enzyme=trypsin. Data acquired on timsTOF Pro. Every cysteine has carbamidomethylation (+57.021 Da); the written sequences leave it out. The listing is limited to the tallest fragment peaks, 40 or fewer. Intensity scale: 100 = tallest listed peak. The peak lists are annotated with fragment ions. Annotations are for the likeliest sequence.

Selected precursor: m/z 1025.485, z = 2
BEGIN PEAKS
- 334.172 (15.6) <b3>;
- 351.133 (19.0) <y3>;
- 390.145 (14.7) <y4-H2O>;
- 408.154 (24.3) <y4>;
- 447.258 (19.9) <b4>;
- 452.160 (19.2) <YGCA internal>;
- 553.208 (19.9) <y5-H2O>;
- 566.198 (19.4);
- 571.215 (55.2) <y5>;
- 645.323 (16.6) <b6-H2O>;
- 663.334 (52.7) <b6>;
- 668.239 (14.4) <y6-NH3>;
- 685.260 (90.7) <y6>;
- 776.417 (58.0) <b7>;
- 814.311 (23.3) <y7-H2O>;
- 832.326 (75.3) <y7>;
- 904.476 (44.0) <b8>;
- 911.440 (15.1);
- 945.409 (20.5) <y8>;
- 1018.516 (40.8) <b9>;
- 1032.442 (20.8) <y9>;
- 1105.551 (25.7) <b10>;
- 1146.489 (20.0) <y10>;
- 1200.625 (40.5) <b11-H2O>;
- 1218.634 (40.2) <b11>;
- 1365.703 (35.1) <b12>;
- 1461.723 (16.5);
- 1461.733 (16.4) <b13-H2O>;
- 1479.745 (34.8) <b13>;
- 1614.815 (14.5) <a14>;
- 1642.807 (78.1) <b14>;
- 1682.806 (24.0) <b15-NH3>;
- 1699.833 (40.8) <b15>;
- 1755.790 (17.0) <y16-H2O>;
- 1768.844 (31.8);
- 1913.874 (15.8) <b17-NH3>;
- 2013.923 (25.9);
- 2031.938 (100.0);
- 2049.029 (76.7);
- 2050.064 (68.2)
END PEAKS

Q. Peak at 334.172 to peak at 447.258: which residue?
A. Spacing 113.086 -> leucine or isoleucine (L/I), residue mass 113.084.

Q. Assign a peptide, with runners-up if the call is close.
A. {"YIGISELQNSLFNYGCAT": "99%"}